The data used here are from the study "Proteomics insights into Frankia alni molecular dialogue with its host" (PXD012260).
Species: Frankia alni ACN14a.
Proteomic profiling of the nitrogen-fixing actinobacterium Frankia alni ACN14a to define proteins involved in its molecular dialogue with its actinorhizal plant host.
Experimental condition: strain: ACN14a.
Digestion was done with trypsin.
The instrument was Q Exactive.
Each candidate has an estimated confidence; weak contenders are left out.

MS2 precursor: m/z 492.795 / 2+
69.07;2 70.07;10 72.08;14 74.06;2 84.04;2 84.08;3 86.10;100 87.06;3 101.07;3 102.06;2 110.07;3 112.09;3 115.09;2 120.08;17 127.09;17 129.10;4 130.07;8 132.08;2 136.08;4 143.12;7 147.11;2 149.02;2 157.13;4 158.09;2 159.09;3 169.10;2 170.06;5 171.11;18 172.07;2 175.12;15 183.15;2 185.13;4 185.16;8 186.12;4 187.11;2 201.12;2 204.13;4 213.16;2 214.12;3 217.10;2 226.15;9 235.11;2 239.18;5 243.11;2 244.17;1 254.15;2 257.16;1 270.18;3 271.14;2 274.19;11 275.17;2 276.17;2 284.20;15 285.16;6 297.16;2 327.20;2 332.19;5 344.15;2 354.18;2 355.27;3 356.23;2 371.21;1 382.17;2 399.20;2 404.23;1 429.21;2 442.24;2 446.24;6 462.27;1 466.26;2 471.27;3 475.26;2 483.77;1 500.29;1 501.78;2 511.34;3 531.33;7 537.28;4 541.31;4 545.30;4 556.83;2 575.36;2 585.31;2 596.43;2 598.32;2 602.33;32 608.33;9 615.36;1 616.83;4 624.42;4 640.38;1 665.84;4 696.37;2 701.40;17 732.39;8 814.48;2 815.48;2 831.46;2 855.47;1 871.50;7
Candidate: IGLVGVNGAGK
Probability: 99%
Other possibilities: none
Molecular formula: C43H77N13O13 | Explained intensity: 52% | Taxon: Frankia alni | Observed mass: 983.575 Da
Peak annotations:
mz,ion
147.11,y1 +K
204.13,y2 +G
275.17,y3 +A
332.19,y4 +G
446.24,y5 +N
545.30,y6 +V
602.33,y7 +G
701.40,y8 +V
814.48,y9 +L
871.50,y10 +G
171.11,b2 +IG
284.20,b3 +L
129.10,y1-H2O
186.12,y2-H2O
187.11,y2-NH3
257.16,y3-H2O
429.21,y5-NH3
143.12,a2
172.07,int NG
185.16,int LV-CO
213.16,int LV
214.12,int VN
243.11,int NGA
270.18,int GLV
271.14,int GVN
327.20,int GLVG
72.08,imm V
84.08,imm K-NH3
86.10,imm L/I
87.06,imm N